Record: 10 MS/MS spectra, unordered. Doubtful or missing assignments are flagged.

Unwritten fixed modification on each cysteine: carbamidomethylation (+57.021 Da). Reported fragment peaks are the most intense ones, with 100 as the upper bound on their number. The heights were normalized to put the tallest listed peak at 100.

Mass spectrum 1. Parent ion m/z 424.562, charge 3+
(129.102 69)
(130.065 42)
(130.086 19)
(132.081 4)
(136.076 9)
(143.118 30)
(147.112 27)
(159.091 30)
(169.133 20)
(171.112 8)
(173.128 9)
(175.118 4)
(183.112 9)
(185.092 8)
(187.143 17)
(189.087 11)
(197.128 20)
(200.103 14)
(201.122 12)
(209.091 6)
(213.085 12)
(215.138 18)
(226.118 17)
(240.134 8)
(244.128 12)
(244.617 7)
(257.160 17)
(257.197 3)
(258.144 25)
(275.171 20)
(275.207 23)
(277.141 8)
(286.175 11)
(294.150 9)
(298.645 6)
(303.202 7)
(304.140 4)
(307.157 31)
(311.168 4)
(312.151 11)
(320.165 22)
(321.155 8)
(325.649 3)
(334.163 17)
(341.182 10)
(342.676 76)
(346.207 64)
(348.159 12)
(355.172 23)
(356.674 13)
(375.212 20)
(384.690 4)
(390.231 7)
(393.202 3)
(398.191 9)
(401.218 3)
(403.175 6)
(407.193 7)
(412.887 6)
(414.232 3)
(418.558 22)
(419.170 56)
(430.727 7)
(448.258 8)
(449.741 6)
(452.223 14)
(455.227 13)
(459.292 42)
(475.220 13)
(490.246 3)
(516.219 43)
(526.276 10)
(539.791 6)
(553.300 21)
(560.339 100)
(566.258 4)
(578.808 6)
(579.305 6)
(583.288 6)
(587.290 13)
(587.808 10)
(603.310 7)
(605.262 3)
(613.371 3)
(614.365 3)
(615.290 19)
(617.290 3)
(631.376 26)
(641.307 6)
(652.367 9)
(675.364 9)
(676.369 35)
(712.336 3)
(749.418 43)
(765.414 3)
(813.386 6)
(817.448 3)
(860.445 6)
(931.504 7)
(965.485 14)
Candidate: PDKNWATLAQK
Match confidence: very high, 99%
Peak identities: 147.112 is y1; 275.171 is y2; 346.207 is y3; 459.292 is y4; 560.339 is y5; 631.376 is y6; 817.448 is y7; 931.504 is y8; 311.168 is y8 3+; 587.808 is y10 2+; 213.085 is b2; 341.182 is b3; 455.227 is b4; 641.307 is b5; 321.155 is b5 2+; 712.336 is b6; 356.674 is b6 2+; 813.386 is b7; 407.193 is b7 2+; 129.102 is y1-H2O; 130.086 is y1-NH3; 257.160 is y2-H2O; 258.144 is y2-NH3; 613.371 is y6-H2O; 578.808 is y10-H2O 2+; 579.305 is y10-NH3 2+; 312.151 is b5-H2O 2+; 348.159 is b6-NH3 2+; 398.191 is b7-H2O 2+; 490.246 is b9-H2O 2+; 185.092 is a2; 418.558 is precursor-H2O 3+; 286.175 is internal ATL; 414.232 is internal TLAQ; 159.091 is immonium W
Further peaks fit a co-eluting peptide: RM(ox)DPVLSEPVYDKK (4+, m/z 423.97): 275.207 is y2; 304.140 is b2; 390.231 is y3; 419.170 is b3; 516.219 is b4; 553.300 is y4; 615.290 is b5; 652.367 is y5; 749.418 is y6; 965.485 is y8

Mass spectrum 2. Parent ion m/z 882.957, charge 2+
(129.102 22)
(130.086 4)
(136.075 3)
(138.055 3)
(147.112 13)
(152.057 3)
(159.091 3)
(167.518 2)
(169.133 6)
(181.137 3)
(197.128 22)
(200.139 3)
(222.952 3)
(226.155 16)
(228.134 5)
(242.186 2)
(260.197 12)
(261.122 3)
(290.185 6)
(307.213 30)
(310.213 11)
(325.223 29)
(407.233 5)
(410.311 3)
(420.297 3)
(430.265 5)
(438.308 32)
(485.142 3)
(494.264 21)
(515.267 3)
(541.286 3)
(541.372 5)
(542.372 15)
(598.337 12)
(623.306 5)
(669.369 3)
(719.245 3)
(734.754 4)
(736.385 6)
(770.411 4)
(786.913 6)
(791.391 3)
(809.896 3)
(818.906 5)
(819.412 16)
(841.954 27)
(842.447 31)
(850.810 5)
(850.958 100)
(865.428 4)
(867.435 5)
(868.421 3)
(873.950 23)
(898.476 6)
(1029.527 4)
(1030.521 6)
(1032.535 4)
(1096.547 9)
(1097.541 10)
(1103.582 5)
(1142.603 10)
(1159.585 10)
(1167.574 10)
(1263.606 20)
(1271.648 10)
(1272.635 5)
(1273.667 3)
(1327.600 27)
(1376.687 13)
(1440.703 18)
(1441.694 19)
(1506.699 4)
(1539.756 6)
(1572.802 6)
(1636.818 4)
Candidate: KPVICATQMLESM(ox)IK
Match confidence: very high, 99%
Peak identities: 147.112 is y1; 260.197 is y2; 407.233 is y3; 494.264 is y4; 623.306 is y5; 736.385 is y6; 867.435 is y7; 1096.547 is y9; 1167.574 is y10; 1327.600 is y11; 1440.703 is y12; 1539.756 is y13; 1636.818 is y14; 818.906 is y14 2+; 226.155 is b2; 325.223 is b3; 438.308 is b4; 598.337 is b5; 669.369 is b6; 770.411 is b7; 898.476 is b8; 1029.527 is b9; 515.267 is b9 2+; 1142.603 is b10; 1271.648 is b11; 809.896 is b14 2+; 129.102 is y1-H2O; 130.086 is y1-NH3; 242.186 is y2-H2O; 430.265 is y4-CH4SO; 1032.535 is y9-CH4SO; 1103.582 is y10-CH4SO; 1263.606 is y11-CH4SO; 1376.687 is y12-CH4SO; 1572.802 is y14-CH4SO; 786.913 is y14-CH4SO 2+; 307.213 is b3-H2O; 420.297 is b4-H2O; 410.311 is a4; 850.958 is precursor-CH4SO 2+; 873.950 is precursor-H2O 2+; 169.133 is internal PV-CO; 197.128 is internal PV; 310.213 is internal PVI; 1097.541 is y9 isotope

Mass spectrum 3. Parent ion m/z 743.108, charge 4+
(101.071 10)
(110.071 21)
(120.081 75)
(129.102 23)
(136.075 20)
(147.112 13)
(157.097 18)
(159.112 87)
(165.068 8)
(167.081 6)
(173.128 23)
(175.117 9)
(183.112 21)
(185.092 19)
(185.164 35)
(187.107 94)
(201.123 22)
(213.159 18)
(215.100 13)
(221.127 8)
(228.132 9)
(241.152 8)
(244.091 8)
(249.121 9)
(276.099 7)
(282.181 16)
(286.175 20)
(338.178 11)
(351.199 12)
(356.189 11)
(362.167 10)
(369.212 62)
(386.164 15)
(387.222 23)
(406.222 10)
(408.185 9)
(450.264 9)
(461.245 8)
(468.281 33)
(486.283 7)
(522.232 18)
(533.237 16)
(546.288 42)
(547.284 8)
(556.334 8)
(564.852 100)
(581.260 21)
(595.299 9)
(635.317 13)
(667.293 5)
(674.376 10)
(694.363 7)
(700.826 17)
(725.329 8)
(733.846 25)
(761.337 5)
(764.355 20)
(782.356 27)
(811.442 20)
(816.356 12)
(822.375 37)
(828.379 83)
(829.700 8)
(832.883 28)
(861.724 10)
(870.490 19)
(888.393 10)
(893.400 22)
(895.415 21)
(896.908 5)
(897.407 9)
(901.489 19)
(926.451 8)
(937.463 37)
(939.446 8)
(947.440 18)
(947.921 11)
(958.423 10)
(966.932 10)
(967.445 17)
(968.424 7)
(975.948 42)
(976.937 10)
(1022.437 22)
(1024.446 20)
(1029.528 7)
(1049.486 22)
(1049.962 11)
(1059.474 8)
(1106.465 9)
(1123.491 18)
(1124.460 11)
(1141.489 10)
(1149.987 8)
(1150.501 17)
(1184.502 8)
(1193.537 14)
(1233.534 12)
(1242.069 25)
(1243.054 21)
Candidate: SVVTVPSSNFGTQTYTCNVDHKPSNTK selected as M+1
Match confidence: high, 90%
Peak identities: 147.112 is y1; 546.288 is y5; 674.376 is y6; 811.442 is y7; 406.222 is y7 2+; 926.451 is y8; 700.826 is y12 2+; 782.356 is y13 2+; 832.883 is y14 2+; 896.908 is y15 2+; 947.440 is y16 2+; 975.948 is y17 2+; 1049.486 is y18 2+; 1193.537 is y21 2+; 1242.069 is y22 2+; 828.379 is y22 3+; 187.107 is b2; 286.175 is b3; 387.222 is b4; 486.283 is b5; 129.102 is y1-H2O; 888.393 is y15-NH3 2+; 966.932 is y17-H2O 2+; 967.445 is y17-NH3 2+; 1141.489 is y20-NH3 2+; 1233.534 is y22-NH3 2+; 369.212 is b4-H2O; 468.281 is b5-H2O; 159.112 is a2; 157.097 is internal PS-CO; 167.081 is internal PS-H2O; 173.128 is internal VT-CO; 183.112 is internal VT-H2O; 185.092 is internal PS; 201.123 is internal VT; 215.100 is internal VD; 386.164 is internal PSSN; 533.237 is internal PSSNF; 101.071 is immonium Q; 110.071 is immonium H; 120.081 is immonium F; 136.075 is immonium Y; 897.407 is y15 2+ isotope

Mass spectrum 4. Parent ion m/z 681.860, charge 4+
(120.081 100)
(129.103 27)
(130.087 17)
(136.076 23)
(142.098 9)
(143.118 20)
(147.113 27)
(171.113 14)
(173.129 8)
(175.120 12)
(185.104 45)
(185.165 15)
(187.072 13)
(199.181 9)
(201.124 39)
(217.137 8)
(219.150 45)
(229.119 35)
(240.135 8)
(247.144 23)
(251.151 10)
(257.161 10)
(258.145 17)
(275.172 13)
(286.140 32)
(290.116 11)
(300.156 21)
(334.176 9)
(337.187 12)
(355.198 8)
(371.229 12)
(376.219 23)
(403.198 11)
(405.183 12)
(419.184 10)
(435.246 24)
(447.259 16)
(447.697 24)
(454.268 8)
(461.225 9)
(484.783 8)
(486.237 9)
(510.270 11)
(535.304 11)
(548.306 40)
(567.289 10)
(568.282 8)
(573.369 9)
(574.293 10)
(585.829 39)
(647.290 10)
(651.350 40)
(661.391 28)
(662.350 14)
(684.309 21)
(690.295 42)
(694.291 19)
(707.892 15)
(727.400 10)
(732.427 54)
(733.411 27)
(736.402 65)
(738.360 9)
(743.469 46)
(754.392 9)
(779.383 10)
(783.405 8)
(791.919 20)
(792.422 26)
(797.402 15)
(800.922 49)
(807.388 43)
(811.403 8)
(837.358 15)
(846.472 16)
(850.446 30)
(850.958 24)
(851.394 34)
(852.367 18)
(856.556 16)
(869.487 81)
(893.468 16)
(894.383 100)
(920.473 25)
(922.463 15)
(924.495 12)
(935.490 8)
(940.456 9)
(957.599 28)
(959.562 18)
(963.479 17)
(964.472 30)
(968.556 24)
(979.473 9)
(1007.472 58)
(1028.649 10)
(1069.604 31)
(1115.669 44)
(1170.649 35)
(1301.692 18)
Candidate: KVIHDN(deam)FGIVEGLMTTVHAITATQK
Match confidence: low, 60%
Next best: KVIHDNFGIVEGLMTTVHAITATQK selected as M+1 - very low, 25%
A deamidated peptide is hard to tell from a heavier isotope of the unmodified one.
Peak identities under the best match: 147.113 is y1; 275.172 is y2; 376.219 is y3; 447.259 is y4; 548.306 is y5; 661.391 is y6; 732.427 is y7; 869.487 is y8; 435.246 is y8 2+; 968.556 is y9; 484.783 is y9 2+; 1069.604 is y10; 535.304 is y10 2+; 1170.649 is y11; 585.829 is y11 2+; 1301.692 is y12; 651.350 is y12 2+; 707.892 is y13 2+; 736.402 is y14 2+; 800.922 is y15 2+; 129.103 is y1-H2O; 130.087 is y1-NH3; 257.161 is y2-H2O; 258.145 is y2-NH3; 727.400 is y14-H2O 2+; 791.919 is y15-H2O 2+; 286.140 is internal VEG; 300.156 is internal EGL; 120.081 is immonium F; 792.422 is y15-H2O 2+ isotope

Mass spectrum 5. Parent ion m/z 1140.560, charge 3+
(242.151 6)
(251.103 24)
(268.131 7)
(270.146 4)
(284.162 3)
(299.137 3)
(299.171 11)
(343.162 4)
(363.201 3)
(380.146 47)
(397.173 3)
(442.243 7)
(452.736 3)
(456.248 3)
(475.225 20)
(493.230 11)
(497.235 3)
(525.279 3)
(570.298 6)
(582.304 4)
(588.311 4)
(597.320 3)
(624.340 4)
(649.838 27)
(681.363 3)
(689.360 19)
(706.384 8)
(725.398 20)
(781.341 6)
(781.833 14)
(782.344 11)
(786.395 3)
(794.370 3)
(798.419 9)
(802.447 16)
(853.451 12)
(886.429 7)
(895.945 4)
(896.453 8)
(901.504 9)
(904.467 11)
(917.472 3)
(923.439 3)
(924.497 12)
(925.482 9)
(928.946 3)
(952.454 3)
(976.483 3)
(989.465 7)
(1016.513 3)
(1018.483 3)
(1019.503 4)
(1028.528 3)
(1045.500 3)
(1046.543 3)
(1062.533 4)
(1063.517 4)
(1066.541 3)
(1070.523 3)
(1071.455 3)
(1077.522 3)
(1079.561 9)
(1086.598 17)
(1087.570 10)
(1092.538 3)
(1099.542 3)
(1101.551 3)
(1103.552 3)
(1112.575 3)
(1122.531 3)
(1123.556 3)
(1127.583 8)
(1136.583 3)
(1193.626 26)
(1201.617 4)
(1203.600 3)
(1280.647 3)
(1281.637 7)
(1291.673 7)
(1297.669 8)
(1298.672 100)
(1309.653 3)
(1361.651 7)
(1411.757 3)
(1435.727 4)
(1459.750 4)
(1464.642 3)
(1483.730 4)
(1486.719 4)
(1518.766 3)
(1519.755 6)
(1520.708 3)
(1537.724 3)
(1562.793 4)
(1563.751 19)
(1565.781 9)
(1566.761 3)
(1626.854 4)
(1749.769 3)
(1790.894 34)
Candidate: EQEMVRAAASSSPERSYELPDGQVITIGNER
Match confidence: high, 90%
Peak identities: 475.225 is y4; 588.311 is y5; 689.360 is y6; 802.447 is y7; 901.504 is y8; 1086.598 is y10; 1201.617 is y11; 1298.672 is y12; 649.838 is y12 2+; 1411.757 is y13; 706.384 is y13 2+; 1790.894 is y16; 895.945 is y16 2+; 570.298 is y5-H2O; 1280.647 is y12-H2O; 1281.637 is y12-NH3; 380.146 is internal SYE; 493.230 is internal SYEL; 497.235 is internal PDGQV

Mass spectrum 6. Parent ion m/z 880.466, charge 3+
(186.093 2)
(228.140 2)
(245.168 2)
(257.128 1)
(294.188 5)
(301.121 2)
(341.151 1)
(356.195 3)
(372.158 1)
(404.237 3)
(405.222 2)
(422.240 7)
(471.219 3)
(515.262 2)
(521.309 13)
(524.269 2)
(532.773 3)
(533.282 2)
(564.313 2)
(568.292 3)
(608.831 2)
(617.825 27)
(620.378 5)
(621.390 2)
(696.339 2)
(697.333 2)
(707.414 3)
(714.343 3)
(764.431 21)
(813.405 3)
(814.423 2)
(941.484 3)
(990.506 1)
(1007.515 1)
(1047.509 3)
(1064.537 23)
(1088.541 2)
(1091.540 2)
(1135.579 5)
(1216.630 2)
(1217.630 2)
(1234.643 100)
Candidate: VKTENNNHINLKVAGQDGSVVQFK
Match confidence: high, 90%
Peak identities: 422.240 is y3; 521.309 is y4; 620.378 is y5; 707.414 is y6; 764.431 is y7; 1007.515 is y9; 1064.537 is y10; 532.773 is y10 2+; 1135.579 is y11; 568.292 is y11 2+; 1234.643 is y12; 617.825 is y12 2+; 1047.509 is y10-NH3; 1216.630 is y12-H2O; 356.195 is internal VAGQ; 1217.630 is y12-H2O isotope

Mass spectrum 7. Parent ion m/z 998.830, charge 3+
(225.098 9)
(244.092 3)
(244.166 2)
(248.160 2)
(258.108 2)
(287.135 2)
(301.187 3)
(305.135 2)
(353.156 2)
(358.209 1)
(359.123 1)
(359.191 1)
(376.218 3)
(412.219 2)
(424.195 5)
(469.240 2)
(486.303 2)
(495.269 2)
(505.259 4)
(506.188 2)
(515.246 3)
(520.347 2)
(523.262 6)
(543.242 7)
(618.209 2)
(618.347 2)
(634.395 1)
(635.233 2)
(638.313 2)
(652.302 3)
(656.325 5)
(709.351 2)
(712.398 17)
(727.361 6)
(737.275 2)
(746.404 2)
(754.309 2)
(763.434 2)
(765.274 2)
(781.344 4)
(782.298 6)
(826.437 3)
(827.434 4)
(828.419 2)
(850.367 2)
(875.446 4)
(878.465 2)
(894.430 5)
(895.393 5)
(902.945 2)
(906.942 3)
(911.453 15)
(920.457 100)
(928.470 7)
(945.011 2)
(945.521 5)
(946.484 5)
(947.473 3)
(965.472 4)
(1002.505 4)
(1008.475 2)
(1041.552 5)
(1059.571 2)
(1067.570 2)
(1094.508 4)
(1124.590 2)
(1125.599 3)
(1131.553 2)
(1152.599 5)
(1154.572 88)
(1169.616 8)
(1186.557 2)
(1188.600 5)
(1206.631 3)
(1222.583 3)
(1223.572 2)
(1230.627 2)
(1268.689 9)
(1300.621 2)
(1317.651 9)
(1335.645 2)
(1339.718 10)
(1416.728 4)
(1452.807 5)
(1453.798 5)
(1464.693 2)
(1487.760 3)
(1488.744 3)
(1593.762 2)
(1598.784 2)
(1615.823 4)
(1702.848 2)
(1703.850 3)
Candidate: (ac)-AQIQEMRQKHSQAVEELAEQLEQTK
Match confidence: high, 90%
Peak identities: 248.160 is y2; 376.218 is y3; 505.259 is y4; 618.347 is y5; 746.404 is y6; 875.446 is y7; 946.484 is y8; 1059.571 is y9; 1188.600 is y10; 1317.651 is y11; 1416.728 is y12; 1487.760 is y13; 1615.823 is y14; 1702.848 is y15; 920.457 is y16 2+; 358.209 is y3-H2O; 359.191 is y3-NH3; 928.470 is y8-H2O; 1041.552 is y9-H2O; 1300.621 is y11-NH3; 1598.784 is y14-NH3; 911.453 is y16-H2O 2+; 638.313 is b10-NH3 2+; 287.135 is internal SQA; 353.156 is internal HSQ; 424.195 is internal HSQA; 1703.850 is y15 isotope

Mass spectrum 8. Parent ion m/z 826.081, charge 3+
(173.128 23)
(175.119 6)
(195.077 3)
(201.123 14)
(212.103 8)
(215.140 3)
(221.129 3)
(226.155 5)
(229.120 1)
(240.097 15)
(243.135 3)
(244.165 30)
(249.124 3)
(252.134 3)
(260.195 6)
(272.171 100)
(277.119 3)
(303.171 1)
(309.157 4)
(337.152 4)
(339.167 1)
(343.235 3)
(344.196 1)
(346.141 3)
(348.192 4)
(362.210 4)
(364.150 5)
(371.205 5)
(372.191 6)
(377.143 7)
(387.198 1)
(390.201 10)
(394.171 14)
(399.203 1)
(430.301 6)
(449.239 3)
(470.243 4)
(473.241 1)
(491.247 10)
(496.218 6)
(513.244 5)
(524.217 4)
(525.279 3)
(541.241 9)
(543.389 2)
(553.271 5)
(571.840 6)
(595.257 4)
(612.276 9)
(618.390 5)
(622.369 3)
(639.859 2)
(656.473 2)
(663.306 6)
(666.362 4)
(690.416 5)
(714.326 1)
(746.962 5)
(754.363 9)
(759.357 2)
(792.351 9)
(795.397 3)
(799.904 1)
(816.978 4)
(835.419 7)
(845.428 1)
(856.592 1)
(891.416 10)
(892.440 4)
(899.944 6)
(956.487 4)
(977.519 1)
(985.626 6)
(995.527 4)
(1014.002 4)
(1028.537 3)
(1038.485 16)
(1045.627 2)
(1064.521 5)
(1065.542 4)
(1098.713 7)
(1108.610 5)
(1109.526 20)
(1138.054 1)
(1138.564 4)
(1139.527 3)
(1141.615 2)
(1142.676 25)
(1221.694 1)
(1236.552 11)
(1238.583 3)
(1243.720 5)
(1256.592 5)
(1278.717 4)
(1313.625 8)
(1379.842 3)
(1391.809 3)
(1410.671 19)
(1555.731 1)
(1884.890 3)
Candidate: RSVWVARNPPGFAFVEFEDPR
Match confidence: high, 90%
Peak identities: 175.119 is y1; 272.171 is y2; 387.198 is y3; 663.306 is y5; 792.351 is y6; 891.416 is y7; 1038.485 is y8; 1109.526 is y9; 1256.592 is y10; 1313.625 is y11; 1410.671 is y12; 754.363 is y13 2+; 1238.583 is y10-H2O; 525.279 is b9-NH3 2+; 252.134 is internal PPG; 309.157 is internal NPP; 399.203 is internal PPGF
Further peaks fit a co-eluting peptide: SLFTDLEAENDVLHCVAFAVPK (3+, m/z 825.75): 201.123 is b2; 244.165 is y2; 343.235 is y3; 348.192 is b3; 449.239 is b4; 1028.537 is y9; 1141.615 is y10

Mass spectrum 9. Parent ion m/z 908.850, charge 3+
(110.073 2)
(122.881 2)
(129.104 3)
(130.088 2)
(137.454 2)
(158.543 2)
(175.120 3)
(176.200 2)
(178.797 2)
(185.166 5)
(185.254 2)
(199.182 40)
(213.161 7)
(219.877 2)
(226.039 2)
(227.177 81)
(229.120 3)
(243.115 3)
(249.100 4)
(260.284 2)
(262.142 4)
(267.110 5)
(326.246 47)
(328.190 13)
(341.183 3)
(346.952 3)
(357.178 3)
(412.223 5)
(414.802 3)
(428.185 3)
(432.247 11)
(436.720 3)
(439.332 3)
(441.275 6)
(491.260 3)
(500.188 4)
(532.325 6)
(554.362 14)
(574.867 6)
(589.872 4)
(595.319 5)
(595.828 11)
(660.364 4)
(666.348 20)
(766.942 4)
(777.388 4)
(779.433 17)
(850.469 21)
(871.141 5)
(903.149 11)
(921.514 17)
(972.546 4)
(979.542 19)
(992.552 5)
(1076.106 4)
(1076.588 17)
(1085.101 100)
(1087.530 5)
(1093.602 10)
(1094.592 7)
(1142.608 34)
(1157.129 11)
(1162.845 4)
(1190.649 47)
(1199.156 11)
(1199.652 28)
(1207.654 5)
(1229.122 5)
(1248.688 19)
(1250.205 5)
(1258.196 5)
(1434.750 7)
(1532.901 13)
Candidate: AGVIAGLN(deam)VLRIINEPTAAAIAYGLDK
Match confidence: moderate, 70%
Next best: AGVIAGLNVLRIIN(deam)EPTAAAIAYGLDK - very low, 20%
The peaks do not settle the modification site.
Peak identities under the best match: 262.142 is y2; 432.247 is y4; 595.319 is y5; 666.348 is y6; 779.433 is y7; 850.469 is y8; 921.514 is y9; 992.552 is y10; 1093.602 is y11; 1190.649 is y12; 595.828 is y12 2+; 1157.129 is y22 2+; 589.872 is b12 2+; 129.104 is y1-H2O; 130.088 is y1-NH3; 1076.588 is y11-NH3; 328.190 is internal LN(deam)V; 341.183 is internal PTAA; 357.178 is internal INE; 412.223 is internal PTAAA; 441.275 is internal LN(deam)VL

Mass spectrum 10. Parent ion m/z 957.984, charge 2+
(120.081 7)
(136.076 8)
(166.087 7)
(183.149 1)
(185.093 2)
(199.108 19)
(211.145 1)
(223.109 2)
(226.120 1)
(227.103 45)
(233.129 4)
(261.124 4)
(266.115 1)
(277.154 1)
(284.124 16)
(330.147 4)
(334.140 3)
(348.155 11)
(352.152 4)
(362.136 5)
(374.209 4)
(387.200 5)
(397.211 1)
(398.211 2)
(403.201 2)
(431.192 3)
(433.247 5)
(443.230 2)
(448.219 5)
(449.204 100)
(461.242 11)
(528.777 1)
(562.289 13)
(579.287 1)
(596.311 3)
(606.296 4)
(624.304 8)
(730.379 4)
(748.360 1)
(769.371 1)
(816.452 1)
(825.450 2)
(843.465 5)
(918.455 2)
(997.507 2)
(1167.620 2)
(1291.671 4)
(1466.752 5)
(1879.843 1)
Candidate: SPYLYPLYGLGELPQ(deam)GF
Match confidence: very high, 99%
Peak identities: 166.087 is y1; 223.109 is y2; 352.152 is y3; 449.204 is y4; 562.289 is y5; 748.360 is y7; 918.455 is y9; 1291.671 is y12; 185.093 is b2; 348.155 is b3; 461.242 is b4; 624.304 is b5; 997.507 is b8; 1167.620 is b10; 1466.752 is b13; 334.140 is y3-H2O; 431.192 is y4-H2O; 330.147 is b3-H2O; 443.230 is b4-H2O; 606.296 is b5-H2O; 433.247 is a4; 596.311 is a5; 183.149 is internal PL-CO; 199.108 is internal PQ(deam)-CO; 211.145 is internal PL; 227.103 is internal PQ(deam); 233.129 is internal PY-CO; 261.124 is internal PY; 277.154 is internal YL; 284.124 is internal PQ(deam)G; 374.209 is internal PYL; 397.211 is internal GELP; 120.081 is immonium F; 136.076 is immonium Y

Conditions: The sample is from Homo sapiens. Fragmented using HCD.